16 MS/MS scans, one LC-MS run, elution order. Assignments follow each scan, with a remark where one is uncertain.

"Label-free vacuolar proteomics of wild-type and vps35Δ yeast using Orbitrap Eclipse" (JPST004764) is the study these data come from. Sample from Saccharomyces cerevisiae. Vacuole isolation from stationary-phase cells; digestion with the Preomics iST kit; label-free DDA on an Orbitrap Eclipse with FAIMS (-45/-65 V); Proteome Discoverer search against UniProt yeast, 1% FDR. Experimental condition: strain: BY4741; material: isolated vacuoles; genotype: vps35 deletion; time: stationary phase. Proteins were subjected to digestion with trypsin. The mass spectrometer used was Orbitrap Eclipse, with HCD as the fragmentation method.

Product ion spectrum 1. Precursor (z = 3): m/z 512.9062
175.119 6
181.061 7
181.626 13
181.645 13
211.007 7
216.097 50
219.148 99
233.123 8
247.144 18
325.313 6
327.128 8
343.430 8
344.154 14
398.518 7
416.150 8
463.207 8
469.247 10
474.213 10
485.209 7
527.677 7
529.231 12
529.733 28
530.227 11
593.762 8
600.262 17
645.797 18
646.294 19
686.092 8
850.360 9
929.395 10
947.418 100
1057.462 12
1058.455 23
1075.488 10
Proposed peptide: FVSQQPSYHDSNK 0.90
Labelled peaks:
216.097: internal-SQ
219.148: a2+
247.144: b2+
344.154: internal-SQQ
463.207: y4+
474.213: y8++
485.209: internal-PSYH
529.231: b9-NH3++
529.733: y9-NH3++
593.762: y10-NH3++
645.797: y11++
646.294: y11++ 13C
850.360: y7+
929.395: y8-H2O+
947.418: y8+
1057.462: b9-NH3+
1058.455: y9-NH3+
1075.488: y9+

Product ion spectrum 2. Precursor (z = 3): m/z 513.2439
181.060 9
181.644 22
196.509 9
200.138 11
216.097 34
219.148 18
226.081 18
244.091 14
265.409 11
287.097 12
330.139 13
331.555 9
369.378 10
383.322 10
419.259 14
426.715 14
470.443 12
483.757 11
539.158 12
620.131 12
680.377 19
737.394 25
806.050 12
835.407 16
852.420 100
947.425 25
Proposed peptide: NETNNIDGNFK[Carbamidomethyl]SK 0.35 or none of these 0.65
Labelled peaks:
216.097: a2+
226.081: b2-H2O+
244.091: b2+
287.097: internal-DGN
330.139: internal-TNN
419.259: y3+
426.715: y7++
680.377: y5+
737.394: y6+
835.407: y7-NH3+
852.420: y7+

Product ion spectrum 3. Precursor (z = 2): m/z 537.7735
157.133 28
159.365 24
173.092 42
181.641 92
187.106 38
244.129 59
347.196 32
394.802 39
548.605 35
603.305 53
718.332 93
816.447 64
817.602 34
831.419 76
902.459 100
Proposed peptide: TAALDTTPER 0.90
Labelled peaks:
173.092: b2+
244.129: b3+
603.305: y5+
718.332: y6+
831.419: y7+
902.459: y8+

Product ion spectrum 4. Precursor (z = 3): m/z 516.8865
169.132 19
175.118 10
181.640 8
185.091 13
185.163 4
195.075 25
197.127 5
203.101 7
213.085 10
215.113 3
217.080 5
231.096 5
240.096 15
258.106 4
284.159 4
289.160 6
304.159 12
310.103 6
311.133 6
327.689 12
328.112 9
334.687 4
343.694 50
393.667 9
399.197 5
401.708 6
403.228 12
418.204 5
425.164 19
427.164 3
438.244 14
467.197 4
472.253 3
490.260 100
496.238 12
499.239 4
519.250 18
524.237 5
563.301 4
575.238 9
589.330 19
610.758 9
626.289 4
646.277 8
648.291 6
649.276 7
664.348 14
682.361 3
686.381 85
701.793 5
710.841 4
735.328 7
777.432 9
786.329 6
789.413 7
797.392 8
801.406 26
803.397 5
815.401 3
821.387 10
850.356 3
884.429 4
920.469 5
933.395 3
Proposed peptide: EQAADTFHDNMNR 0.90
Labelled peaks:
175.118: y1+
240.096: b2-H2O+
258.106: b2+
289.160: y2+
311.133: b3-H2O+
393.667: y6++
467.197: y7++
575.238: y9++
610.758: y10++
646.277: y11++
649.276: y5+
701.793: y12-NH3++
786.329: y6+
933.395: y7+

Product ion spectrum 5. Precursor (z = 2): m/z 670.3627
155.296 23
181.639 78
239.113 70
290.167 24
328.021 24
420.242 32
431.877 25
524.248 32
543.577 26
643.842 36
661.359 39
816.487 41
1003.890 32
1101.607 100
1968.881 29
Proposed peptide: THGVEPTVVVSSK 0.85 or none of these 0.15
Labelled peaks:
239.113: b2+
420.242: y4+
524.248: b5+
661.359: parent-H2O++
816.487: y8+
1101.607: y11+

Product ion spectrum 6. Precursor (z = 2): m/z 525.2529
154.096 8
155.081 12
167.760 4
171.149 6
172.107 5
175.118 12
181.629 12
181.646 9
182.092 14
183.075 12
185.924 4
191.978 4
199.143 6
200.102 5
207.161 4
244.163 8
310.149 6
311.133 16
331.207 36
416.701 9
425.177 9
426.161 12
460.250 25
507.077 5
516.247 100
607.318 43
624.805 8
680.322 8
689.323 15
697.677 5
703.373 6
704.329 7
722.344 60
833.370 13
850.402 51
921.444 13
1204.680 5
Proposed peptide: QAQDFEGVR 0.99
Labelled peaks:
172.107: a2+
175.118: y1+
182.092: b2-H2O+
183.075: b2-NH3+
200.102: b2+
310.149: b3-H2O+
311.133: b3-NH3+
331.207: y3+
416.701: y7-H2O++
425.177: b4-H2O+
426.161: b4-NH3+
460.250: y4+
516.247: parent-H2O++
607.318: y5+
704.329: y6-H2O+
722.344: y6+
833.370: y7-NH3+
850.402: y7+
921.444: y8+

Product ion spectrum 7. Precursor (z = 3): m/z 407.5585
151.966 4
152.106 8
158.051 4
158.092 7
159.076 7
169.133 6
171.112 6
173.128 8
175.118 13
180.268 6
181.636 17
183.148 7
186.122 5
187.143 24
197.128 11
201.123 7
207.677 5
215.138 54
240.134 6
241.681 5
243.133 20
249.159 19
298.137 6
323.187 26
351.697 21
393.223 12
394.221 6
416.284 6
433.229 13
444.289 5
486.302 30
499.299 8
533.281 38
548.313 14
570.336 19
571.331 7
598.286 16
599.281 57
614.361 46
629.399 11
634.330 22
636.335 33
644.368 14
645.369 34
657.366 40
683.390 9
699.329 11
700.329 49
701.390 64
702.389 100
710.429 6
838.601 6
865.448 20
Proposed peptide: LELYGPSK[Carbamidomethyl]TR 0.70 or none of these 0.30
Labelled peaks:
158.092: y1-NH3+
175.118: y1+
215.138: a2+
243.133: b2+
323.187: y5++
351.697: y6++
433.229: y7++
548.313: y4+
645.369: y5+
702.389: y6+
865.448: y7+

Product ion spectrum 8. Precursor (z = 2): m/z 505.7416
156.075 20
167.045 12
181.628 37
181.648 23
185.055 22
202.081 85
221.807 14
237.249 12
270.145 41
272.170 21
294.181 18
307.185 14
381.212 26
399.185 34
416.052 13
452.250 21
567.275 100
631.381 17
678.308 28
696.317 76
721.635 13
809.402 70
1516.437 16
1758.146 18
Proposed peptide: SNLEDASFK 0.99
Labelled peaks:
185.055: b2-NH3+
202.081: b2+
294.181: y2+
381.212: y3+
452.250: y4+
567.275: y5+
678.308: y6-H2O+
696.317: y6+
809.402: y7+

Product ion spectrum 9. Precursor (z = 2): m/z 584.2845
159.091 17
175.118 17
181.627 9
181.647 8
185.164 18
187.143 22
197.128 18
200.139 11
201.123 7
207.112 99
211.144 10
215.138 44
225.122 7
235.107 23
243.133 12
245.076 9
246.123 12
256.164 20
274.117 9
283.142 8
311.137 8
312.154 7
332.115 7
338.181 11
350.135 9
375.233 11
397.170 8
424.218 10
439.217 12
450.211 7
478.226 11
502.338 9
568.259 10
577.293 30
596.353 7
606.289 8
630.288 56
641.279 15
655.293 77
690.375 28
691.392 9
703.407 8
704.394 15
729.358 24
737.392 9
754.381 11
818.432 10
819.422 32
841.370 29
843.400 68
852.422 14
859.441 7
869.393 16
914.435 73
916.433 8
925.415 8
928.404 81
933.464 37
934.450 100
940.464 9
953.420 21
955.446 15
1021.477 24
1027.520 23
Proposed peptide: SFDDSNTLIR 0.80 or none of these 0.20
Labelled peaks:
175.118: y1+
207.112: a2+
235.107: b2+
350.135: b3+
502.338: y4+
703.407: y6+
818.432: y7+
916.433: y8-NH3+
933.464: y8+

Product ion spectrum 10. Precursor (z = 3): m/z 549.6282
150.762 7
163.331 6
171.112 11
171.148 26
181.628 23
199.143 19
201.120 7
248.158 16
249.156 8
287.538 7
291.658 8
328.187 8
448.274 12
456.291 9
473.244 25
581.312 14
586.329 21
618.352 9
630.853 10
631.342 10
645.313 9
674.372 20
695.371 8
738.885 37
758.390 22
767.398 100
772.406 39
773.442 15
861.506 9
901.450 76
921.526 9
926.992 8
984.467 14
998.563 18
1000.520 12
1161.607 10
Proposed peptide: IGSEVYHNLK[Carboxymethyl]SLTK 0.70 or none of these 0.30
Labelled peaks:
171.112: b2+
248.158: y2+
448.274: y4+
581.312: y9++
630.853: y10++
695.371: y11++
738.885: y12++
758.390: y13-H2O++
767.398: y13++
861.506: y7+
998.563: y8+
1161.607: y9+

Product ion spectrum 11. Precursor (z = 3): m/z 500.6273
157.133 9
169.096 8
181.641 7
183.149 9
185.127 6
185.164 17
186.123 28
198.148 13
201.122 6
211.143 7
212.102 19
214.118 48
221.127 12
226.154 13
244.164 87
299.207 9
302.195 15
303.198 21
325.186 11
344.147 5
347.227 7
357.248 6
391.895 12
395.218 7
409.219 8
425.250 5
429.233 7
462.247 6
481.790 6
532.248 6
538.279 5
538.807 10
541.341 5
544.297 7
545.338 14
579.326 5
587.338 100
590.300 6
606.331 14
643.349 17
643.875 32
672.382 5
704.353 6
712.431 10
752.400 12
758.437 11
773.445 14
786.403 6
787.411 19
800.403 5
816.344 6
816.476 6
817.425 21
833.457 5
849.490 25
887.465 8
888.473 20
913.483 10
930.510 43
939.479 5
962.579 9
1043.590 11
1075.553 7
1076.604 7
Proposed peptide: GGVLPNIHQNLLPK 0.99
Labelled peaks:
183.149: internal-LP-CO
186.123: a3+
211.143: internal-LP
212.102: internal-PN
214.118: b3+
226.154: y2-H2O+
244.164: y2+
325.186: internal-LPN
357.248: y3+
425.250: y7++
462.247: internal-PNIH
481.790: y8++
538.807: y9++
587.338: y10++
590.300: internal-PNIHQ
643.875: y11++
712.431: y6+
849.490: y7+
962.579: y8+

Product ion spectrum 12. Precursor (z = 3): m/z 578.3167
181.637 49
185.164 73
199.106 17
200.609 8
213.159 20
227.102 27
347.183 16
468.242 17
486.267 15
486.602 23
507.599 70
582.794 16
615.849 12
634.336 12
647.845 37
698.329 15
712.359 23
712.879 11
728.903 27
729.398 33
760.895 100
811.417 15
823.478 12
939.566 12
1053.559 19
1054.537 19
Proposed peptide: VLPELQGK[Carbamidomethyl]LTGM[Oxidation]AFR 0.40 or none of these 0.60
Labelled peaks:
185.164: a2+
199.106: internal-PE-CO
213.159: b2+
227.102: internal-PE
468.242: internal-PELQ
507.599: y13+++
582.794: y10-NH3++
615.849: y11-CH4SO++
647.845: y11++
698.329: y6+
712.359: y12++
760.895: y13++
811.417: y7+
1053.559: y9+

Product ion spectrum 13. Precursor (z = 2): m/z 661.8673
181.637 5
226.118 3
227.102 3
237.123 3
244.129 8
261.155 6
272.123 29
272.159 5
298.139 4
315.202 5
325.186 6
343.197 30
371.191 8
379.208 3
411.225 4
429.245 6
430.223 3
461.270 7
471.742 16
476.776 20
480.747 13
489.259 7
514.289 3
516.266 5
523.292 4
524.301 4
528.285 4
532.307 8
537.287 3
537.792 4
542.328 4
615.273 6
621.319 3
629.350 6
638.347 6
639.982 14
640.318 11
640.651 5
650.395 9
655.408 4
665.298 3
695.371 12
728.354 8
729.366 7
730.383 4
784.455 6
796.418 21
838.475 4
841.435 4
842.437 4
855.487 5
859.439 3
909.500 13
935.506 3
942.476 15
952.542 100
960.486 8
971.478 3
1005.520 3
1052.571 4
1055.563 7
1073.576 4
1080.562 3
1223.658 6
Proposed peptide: VN[Deamidated]GVPAELLNPAK 0.98
Labelled peaks:
244.129: a3+
272.123: b3+
298.139: internal-PAE
315.202: y3+
325.186: internal-LNP
343.197: a4+
371.191: b4+
411.225: internal-PAEL
429.245: y4+
476.776: y9++
542.328: y5+
638.347: internal-PAELLN
655.408: y6+
784.455: y7+
855.487: y8+
952.542: y9+
1223.658: y12+

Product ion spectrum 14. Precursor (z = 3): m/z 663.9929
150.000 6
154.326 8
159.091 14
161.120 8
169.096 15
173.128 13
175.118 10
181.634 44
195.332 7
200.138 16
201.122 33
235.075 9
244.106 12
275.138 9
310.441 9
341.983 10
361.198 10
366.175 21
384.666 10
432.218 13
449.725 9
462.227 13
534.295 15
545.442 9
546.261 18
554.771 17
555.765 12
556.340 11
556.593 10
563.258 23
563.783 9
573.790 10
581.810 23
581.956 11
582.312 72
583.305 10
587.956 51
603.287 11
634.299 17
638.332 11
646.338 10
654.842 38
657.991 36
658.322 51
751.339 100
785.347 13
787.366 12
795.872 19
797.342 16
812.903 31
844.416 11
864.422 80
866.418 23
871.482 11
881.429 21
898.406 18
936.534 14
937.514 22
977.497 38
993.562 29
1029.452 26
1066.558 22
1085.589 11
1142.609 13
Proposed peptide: EVHGEFEK[Carbamidomethyl]LLSTMQER 0.75 or none of these 0.25
Labelled peaks:
175.118: y1+
201.122: a2+
366.175: b3+
432.218: y3+
554.771: b9-H2O++
563.258: y4+
563.783: b9++
581.810: y9++
587.956: y14+++
646.338: y10++
654.842: b11-H2O++
657.991: parent-H2O+++
658.322: parent-NH3+++
751.339: y6+
812.903: y13++
864.422: y7+
881.429: y14++
977.497: y8+

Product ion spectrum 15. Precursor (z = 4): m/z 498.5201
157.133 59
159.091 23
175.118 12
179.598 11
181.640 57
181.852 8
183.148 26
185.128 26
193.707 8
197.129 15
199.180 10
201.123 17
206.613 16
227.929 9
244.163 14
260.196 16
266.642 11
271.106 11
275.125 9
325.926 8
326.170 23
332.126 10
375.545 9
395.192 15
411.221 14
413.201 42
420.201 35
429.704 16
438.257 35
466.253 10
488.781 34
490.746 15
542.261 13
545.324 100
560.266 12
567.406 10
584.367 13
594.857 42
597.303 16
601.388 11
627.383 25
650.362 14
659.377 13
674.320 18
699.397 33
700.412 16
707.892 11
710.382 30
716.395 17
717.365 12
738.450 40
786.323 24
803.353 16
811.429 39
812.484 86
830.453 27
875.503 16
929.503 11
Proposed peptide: PIDSFNEVLTHHLEVIK 0.99
Labelled peaks:
183.148: a2+
260.196: y2+
275.125: internal-HH
326.170: b3+
395.192: b4-H2O+
413.201: b4+
438.257: y7++
488.781: y8++
542.261: b5-H2O+
545.324: y9++
560.266: b5+
584.367: y5-NH3+
594.857: y10++
601.388: y5+
650.362: y11-H2O++
659.377: y11++
674.320: b6+
707.892: y12-NH3++
716.395: y12++
738.450: y6+
786.323: b7-NH3+
803.353: b7+
875.503: y7+

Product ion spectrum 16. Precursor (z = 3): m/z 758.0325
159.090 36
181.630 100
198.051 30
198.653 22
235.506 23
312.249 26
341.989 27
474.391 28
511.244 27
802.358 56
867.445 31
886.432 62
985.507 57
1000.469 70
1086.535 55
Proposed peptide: TSINRDDPTWTVDLFNSYK 0.90
Labelled peaks:
159.090: immonium W
511.244: y4+
802.358: b7+
886.432: y7+
985.507: y8+
1000.469: b9+
1086.535: y9+